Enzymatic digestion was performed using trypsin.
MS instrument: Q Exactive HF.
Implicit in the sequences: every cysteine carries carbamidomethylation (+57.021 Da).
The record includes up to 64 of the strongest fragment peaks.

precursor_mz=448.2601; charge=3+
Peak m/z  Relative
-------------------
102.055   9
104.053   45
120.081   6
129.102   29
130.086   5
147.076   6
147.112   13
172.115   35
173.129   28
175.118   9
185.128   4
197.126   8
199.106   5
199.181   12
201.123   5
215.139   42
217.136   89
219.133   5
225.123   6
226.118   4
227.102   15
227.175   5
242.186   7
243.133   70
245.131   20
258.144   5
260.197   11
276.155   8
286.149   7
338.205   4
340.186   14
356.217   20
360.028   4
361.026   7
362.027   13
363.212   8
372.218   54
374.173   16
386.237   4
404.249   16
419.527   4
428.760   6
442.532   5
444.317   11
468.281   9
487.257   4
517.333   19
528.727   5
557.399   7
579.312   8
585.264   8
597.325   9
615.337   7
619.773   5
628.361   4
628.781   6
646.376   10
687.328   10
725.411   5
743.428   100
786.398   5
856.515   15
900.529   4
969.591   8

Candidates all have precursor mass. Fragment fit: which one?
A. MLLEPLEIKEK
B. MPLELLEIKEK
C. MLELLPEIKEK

Final answer: C, MLELLPEIKEK. The counts of b and y ions that match are 9 for A, 5 for B and 13 for C.

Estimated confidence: very high, 99%
What each peak is: 102.055 is imm E, 104.053 is imm M, 129.102 is y1-18, 130.086 is y1-17, 147.112 is y1, 199.106 is PE-28 internal, 199.181 is LL-28 internal, 215.139 is LE-28 internal, 217.136 is a2, 225.123 is LE-18 internal, 227.102 is PE internal, 227.175 is LL internal, 242.186 is IK internal, 243.133 is LE internal, 245.131 is b2, 258.144 is y2-18, 276.155 is y2, 338.205 is LEL-18 internal, 340.186 is LPE internal, 356.217 is LEL internal, 363.212 is y6-18^2, 372.218 is y6^2, 374.173 is b3, 386.237 is y3-18, 404.249 is y3, 428.760 is y7^2, 468.281 is PEIK internal, 487.257 is b4, 517.333 is y4, 597.325 is PEIKE internal, 628.361 is y5-18, 646.376 is y5, 725.411 is y6-18, 743.428 is y6, 856.515 is y7, 969.591 is y8
Likely also present: SLNKEDVLAILK (3+), giving 201.123 is b2, 260.197 is y2, 444.317 is y4, 557.399 is y5, 687.328 is b6, 786.398 is b7